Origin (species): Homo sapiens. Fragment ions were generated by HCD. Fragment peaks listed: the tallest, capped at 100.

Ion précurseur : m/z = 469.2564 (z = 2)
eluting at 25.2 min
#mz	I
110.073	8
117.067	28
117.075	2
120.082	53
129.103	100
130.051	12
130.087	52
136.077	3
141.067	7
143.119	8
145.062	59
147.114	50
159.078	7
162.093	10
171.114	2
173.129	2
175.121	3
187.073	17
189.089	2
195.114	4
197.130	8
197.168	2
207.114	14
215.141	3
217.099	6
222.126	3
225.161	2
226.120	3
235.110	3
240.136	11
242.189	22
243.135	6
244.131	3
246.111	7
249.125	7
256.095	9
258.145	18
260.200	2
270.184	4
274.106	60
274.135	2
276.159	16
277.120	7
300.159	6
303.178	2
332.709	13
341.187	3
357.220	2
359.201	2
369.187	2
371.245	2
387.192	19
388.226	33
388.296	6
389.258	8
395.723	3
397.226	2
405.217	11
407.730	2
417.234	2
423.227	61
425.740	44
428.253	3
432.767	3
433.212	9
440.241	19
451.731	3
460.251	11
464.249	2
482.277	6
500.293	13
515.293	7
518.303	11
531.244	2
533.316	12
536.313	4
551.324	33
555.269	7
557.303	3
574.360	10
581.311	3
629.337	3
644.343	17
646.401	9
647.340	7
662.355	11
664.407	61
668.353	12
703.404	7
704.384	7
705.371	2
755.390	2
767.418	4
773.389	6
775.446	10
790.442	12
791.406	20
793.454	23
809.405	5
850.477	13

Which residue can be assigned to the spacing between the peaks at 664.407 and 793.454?
The gap amounts to 129.047; the matching residue is glutamate (E) at residue mass 129.043.

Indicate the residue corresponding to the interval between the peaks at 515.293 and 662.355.
It works out to 147.062, which fits phenylalanine (F) (residue mass 147.068).

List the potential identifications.
SGELKFEK, probability 99%

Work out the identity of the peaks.
117.07 [a2+], 120.08 [imm(F)], 129.10 [y1-H2O+], 130.09 [y1-NH3+], 145.06 [b2+], 147.11 [y1+], 159.08 [int(GE-CO)], 187.07 [int(GE)], 215.14 [int(EL-CO)], 242.19 [int(LK)], 243.14 [int(EL)], 246.11 [a3+], 249.13 [int(FE-CO)], 256.10 [b3-H2O+], 258.15 [b5++], 274.11 [b3+], 276.16 [y2+], 277.12 [int(FE)], 300.16 [int(GEL)], 332.71 [y5++], 387.19 [b4+], 388.23 [y6-H2O++], 389.26 [int(LKF)], 397.23 [y6++], 405.22 [y3-H2O+], 417.23 [y7-NH3++], 423.23 [y3+], 425.74 [y7++], 428.25 [int(GELK)], 460.25 [precursor-H2O++], 515.29 [b5+], 518.30 [int(ELKF)], 533.32 [y4-H2O+], 551.32 [y4+], 644.34 [b6-H2O+], 646.40 [y5-H2O+], 662.36 [b6+], 664.41 [y5+], 773.39 [b7-H2O+], 775.45 [y6-H2O+], 791.41 [b7+], 793.45 [y6+], 850.48 [y7+]

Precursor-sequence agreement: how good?
The calculated value is m/z 469.2531, and the resulting error is +7.0 ppm.